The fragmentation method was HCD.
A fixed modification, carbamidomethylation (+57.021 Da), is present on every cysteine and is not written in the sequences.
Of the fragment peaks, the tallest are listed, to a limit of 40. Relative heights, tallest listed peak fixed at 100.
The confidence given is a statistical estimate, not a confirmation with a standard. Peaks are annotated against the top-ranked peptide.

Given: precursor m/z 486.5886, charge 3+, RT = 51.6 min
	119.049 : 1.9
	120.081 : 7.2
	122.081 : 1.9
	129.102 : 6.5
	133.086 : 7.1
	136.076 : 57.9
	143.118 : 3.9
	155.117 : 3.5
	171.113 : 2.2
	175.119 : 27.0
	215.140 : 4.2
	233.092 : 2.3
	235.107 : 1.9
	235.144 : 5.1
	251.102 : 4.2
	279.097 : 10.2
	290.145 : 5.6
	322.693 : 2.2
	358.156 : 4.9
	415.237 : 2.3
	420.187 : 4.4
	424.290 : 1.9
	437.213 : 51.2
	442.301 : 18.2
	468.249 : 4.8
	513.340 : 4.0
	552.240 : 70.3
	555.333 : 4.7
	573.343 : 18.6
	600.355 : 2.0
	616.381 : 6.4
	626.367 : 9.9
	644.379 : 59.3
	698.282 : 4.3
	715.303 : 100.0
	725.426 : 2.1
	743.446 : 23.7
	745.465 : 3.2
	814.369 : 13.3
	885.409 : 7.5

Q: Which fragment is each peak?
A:
- 175.119: y1 +R
- 290.145: y2 +D
- 437.213: y3 +F
- 552.240: y4 +D
- 715.303: y5 +Y
- 358.156: y5++
- 814.369: y6 +V
- 885.409: y7 +A
- 442.301: b4
- 573.343: b5 +M
- 644.379: b6 +A
- 322.693: b6++
- 743.446: b7 +V
- 420.187: y3-NH3
- 698.282: y5-NH3
- 424.290: b4-H2O
- 555.333: b5-H2O
- 626.367: b6-H2O
- 616.381: a6
- 143.118: internal AV-CO
- 171.113: internal AV
- 215.140: internal TL
- 251.102: internal YD-CO
- 279.097: internal YD
- 415.237: internal LVMA
- 120.081: imm. F
- 136.076: imm. Y

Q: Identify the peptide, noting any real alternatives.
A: KTLVMAVYDFDR - very high

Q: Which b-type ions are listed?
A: b4, b5, b6 and b7.

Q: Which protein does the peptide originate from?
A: Synaptotagmin-1 (SYT1, P21579), residues 223 to 234.

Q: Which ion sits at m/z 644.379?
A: The ion b6 accounts for m/z 644.379: the first 6 residues (KTLVMA), charge 1+.